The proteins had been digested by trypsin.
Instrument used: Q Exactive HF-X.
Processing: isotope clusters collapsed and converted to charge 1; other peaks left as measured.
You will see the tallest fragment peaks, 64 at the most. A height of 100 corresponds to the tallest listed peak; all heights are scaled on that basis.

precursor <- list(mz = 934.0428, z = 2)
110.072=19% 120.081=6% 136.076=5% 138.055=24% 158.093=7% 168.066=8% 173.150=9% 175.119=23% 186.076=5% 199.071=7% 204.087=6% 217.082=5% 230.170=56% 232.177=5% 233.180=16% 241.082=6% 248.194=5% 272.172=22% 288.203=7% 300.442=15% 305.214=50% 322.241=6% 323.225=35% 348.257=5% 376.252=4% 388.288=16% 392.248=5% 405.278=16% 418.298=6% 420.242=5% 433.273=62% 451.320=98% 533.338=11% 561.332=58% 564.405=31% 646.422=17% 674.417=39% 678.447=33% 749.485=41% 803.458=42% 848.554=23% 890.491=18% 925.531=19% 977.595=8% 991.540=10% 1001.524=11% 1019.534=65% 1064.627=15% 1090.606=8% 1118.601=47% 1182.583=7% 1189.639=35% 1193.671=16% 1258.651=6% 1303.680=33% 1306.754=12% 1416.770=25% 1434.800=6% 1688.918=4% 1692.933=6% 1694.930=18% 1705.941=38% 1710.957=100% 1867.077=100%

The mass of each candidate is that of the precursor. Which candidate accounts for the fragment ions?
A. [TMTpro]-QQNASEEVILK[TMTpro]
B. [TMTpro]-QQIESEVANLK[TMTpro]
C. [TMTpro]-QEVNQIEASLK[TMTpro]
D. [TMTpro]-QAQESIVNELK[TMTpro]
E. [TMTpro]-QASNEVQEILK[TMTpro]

Option B, [TMTpro]-QQIESEVANLK[TMTpro]. Matched ions (b and y): 8 for A, 19 for B, 6 for C, 6 for D and 6 for E.

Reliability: confident
Fragment matches: 199.071 int(ES-H2O), 217.082 int(ES), 305.214 tag ion, 405.278 a1, 433.273 b1, 451.320 y1, 533.338 a2, 561.332 b2, 564.405 y2, 646.422 a3, 674.417 b3, 678.447 y3, 749.485 y4, 803.458 b4, 848.554 y5, 890.491 b5, 925.531 precursor-NH3^2+, 977.595 y6, 991.540 a6, 1001.524 b6-H2O, 1019.534 b6, 1064.627 y7, 1090.606 a7, 1118.601 b7, 1189.639 b8, 1193.671 y8, 1303.680 b9, 1306.754 y9, 1416.770 b10, 1867.077 precursor